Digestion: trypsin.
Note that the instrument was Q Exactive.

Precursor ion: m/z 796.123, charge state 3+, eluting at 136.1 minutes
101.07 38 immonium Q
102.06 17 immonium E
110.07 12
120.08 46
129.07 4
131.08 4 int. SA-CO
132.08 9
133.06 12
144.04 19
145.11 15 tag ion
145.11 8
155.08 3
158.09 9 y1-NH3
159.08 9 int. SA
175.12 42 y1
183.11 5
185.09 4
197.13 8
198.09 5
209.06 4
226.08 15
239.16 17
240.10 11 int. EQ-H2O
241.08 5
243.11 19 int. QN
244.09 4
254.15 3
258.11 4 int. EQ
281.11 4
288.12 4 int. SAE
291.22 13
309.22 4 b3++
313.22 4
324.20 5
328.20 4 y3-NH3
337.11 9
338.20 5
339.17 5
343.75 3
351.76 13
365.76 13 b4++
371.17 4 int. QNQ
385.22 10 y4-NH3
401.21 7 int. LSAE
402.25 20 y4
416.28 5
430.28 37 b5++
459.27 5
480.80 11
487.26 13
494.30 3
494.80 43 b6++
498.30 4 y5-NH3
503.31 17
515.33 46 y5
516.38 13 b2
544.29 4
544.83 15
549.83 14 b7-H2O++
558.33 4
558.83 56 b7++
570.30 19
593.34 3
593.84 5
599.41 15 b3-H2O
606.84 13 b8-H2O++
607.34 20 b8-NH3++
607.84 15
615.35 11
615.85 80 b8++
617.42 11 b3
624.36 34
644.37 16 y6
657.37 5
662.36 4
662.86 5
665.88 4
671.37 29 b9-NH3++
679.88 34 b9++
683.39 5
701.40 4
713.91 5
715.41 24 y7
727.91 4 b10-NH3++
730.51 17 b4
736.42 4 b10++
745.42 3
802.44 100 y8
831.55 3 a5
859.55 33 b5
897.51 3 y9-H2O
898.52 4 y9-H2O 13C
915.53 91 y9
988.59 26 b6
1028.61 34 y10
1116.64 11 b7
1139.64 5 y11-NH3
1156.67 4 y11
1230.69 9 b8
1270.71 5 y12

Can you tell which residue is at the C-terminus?
R, that is, arginine.

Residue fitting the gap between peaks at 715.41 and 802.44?
The spacing of 87.03 matches serine (S), whose residue mass is 87.03.

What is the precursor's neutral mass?
2385.347 Da [(m/z − 1.00728) × 3].

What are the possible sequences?
[iTRAQ4plex]-VK[iTRAQ4plex]TLEEQNQLLSAELGGLR (99%)

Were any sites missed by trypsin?
1 left uncut: after K2.

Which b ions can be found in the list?
b2, b3, b4, b5, b6, b7, b8, b9 and b10.

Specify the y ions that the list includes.
y1, y4, y5, y6, y7, y8, y9, y10, y11 and y12.

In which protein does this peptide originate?
Nestin (Nes, Q6P5H2), residues 26 to 44.